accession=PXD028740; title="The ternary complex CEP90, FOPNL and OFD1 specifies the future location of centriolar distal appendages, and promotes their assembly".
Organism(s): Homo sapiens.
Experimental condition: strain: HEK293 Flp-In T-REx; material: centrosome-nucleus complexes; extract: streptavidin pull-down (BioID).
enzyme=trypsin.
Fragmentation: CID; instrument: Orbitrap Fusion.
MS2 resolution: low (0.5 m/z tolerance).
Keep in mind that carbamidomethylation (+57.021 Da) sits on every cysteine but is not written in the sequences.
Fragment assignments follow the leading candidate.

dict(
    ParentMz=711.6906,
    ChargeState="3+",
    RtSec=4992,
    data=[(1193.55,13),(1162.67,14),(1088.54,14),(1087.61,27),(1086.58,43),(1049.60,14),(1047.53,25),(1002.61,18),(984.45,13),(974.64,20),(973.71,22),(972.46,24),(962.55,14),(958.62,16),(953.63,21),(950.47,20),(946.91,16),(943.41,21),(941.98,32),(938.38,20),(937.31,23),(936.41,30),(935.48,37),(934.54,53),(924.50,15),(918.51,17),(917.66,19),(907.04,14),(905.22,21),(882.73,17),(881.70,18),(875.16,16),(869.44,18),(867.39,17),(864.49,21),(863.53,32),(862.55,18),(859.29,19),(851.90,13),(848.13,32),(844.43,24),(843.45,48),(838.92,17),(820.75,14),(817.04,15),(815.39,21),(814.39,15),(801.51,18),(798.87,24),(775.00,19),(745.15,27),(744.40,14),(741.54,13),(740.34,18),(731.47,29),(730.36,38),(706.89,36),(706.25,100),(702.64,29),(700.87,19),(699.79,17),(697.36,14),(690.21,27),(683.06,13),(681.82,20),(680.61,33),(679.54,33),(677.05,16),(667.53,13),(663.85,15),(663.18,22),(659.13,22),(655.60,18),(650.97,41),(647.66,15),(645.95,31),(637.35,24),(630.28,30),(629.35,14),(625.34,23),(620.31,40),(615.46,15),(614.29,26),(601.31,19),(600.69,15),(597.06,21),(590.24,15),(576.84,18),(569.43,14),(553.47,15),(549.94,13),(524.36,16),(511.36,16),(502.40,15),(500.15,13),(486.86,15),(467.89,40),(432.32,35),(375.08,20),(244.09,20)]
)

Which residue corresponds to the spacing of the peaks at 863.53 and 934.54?
The gap equals 71.01 and corresponds to alanine (A), which has a residue mass of 71.04.

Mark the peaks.
b7(2+) (432.32), b8(2+) (467.89), b9(2+) (524.36), b5 (620.31), y5 (629.35), b11(2+) (645.95), b12(2+) (702.64), y6 (730.36), y7 (843.45), y7 M+1 (844.43), b7 (863.53), b7 M+1 (864.49), b8 (934.54), b8 M+1 (935.48), y16(2+) (941.98), b16(2+) (950.47), y8 (972.46), b9 (1047.53), y9 (1086.58), y9 M+1 (1087.61)

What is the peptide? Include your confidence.
HLQQLQDALNELTEEHSK
Confidence in the match: 0.99